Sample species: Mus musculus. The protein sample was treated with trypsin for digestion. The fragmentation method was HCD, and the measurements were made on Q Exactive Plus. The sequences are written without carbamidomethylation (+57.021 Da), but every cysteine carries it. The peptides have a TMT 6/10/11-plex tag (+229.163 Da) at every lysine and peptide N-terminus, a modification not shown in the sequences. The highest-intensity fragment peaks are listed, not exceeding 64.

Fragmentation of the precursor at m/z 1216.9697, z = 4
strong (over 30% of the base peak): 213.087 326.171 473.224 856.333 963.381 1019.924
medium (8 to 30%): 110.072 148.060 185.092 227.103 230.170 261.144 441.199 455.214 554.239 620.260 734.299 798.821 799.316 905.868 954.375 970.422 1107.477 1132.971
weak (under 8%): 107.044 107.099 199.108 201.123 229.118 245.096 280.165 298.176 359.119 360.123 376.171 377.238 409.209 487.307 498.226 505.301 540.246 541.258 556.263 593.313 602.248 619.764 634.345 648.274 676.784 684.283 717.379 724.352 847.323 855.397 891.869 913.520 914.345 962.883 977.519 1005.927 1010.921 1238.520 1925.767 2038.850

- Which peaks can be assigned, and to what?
  imm. H: 110.072
y1: 148.060
internal PD-CO: 185.092
internal PE-CO: 199.108
internal DL-CO: 201.123
internal PD: 213.087
internal PE: 227.103
internal DL: 229.118
cleaved tag: 230.170
internal M(ox)P: 245.096
y2: 261.144
internal DLP: 326.171
internal GGDE: 359.119
internal M(ox)PD: 360.123
y3: 376.171
b1: 377.238
internal PEVD: 441.199
y4-H2O: 455.214
y4: 473.224
internal EK: 487.307
internal KM(ox): 505.301
b7²⁺: 554.239
y5-CH4SO: 556.263
b3: 593.313
y5-H2O: 602.248
b8²⁺: 619.764
y5: 620.260
internal EKM(ox): 634.345
b9²⁺: 648.274
b10²⁺: 676.784
internal KM(ox)PD: 717.379
b4: 724.352
b11²⁺: 734.299
b12²⁺: 798.821
b12²⁺ M+1: 799.316
b13-H2O²⁺: 847.323
b5: 855.397
b13²⁺: 856.333
b14²⁺: 905.868
y6-CH4SO: 913.520
b15-H2O²⁺: 954.375
b15²⁺: 963.381
b6: 970.422
y6: 977.519
b16-H2O²⁺: 1010.921
b16²⁺: 1019.924
b7: 1107.477
b18²⁺: 1132.971
b8: 1238.520
b15: 1925.767
b16: 2038.850

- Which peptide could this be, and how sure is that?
  FSEMMDHMGGDEDVDLPEVDGADDDS(ph)QDS(ph)DDEKM(ox)PDLE
Certainty: confident

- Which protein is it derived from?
  Prostaglandin E synthase 3 (Ptges3, Q9R0Q7), residues 123 to 160.

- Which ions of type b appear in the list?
  b1, b3, b4, b5, b6, b7, b8, b9, b10, b11, b12, b13, b14, b15, b16 and b18.